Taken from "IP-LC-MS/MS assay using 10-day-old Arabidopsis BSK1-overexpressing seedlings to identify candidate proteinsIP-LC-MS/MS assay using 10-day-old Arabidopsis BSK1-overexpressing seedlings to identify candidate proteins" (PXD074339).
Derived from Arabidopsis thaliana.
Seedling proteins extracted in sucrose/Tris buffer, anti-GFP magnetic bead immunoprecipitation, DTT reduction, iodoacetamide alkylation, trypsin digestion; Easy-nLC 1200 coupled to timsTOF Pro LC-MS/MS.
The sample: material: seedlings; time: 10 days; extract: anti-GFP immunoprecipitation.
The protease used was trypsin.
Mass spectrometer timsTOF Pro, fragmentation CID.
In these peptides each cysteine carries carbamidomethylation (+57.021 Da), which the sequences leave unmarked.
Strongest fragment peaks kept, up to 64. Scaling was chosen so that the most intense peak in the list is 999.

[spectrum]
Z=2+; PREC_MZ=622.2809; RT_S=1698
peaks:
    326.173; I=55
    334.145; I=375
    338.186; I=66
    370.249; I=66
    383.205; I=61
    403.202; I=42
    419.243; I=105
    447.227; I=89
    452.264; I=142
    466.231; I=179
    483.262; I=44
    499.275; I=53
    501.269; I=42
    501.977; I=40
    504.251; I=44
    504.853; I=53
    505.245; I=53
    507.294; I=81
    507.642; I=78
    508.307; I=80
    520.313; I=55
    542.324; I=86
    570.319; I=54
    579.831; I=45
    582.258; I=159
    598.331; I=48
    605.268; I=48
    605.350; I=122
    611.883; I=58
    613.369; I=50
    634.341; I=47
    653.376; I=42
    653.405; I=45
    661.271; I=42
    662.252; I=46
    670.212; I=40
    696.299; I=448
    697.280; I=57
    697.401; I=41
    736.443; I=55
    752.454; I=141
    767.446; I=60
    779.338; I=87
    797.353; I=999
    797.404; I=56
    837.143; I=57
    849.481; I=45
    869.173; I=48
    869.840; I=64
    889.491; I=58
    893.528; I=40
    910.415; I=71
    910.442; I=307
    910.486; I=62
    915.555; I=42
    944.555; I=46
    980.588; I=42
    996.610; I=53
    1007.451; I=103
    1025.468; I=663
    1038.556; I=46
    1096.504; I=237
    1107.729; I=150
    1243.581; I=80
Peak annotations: b3 (334.145), y2 (338.186), b4 (447.227), y4 (582.258), y5 (696.299), y6-H2O (779.338), y6 (797.353), y7 (910.442), y8-H2O (1007.451), y8 (1025.468), y9 (1096.504), parent (1243.581)
Rank 1: FADLTNDEYR (0.99)
Modified residues: none
Calculated mass: 1242.5517 Da
Error: -3.6 ppm
Share of listed intensity explained: 52%
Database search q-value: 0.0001
Observed mass: 1242.547 Da